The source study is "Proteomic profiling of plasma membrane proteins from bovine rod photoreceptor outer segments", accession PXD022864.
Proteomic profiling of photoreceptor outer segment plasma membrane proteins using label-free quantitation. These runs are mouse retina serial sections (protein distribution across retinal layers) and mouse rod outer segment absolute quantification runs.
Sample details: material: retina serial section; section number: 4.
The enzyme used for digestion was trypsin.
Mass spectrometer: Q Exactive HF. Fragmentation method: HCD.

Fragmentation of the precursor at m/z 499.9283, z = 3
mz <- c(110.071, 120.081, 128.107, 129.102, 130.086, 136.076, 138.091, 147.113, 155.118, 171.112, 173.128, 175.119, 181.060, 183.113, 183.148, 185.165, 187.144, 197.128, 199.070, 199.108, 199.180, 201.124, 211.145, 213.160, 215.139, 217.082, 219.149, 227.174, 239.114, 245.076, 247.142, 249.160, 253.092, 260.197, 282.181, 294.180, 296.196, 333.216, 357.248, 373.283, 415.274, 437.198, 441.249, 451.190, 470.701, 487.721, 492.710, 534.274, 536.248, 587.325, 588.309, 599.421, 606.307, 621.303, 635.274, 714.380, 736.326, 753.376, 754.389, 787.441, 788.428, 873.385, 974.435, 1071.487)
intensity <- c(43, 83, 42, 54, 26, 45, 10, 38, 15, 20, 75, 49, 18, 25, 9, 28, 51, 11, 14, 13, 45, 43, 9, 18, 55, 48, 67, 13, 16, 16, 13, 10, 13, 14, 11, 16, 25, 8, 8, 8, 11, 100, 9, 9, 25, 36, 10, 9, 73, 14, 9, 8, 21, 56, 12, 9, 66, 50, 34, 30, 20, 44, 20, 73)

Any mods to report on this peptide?
No, none to report.

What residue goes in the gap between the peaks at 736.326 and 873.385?
Gap of 137.059 observed, consistent with residue mass 137.059 for histidine (H).

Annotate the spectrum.
ion	m/z
y1	175.119
y4	534.274
y5	621.303
y6	736.326
y7	873.385
y7++	437.198
y8	974.435
y8++	487.721
y9	1071.487
y9++	536.248
b2	201.124
b2-H2O	183.113
b3-H2O	296.196
a2	173.128
imm H	110.071

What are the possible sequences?
VTLIPTHDSEVMR, very high

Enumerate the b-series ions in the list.
b2.

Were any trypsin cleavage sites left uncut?
None were missed.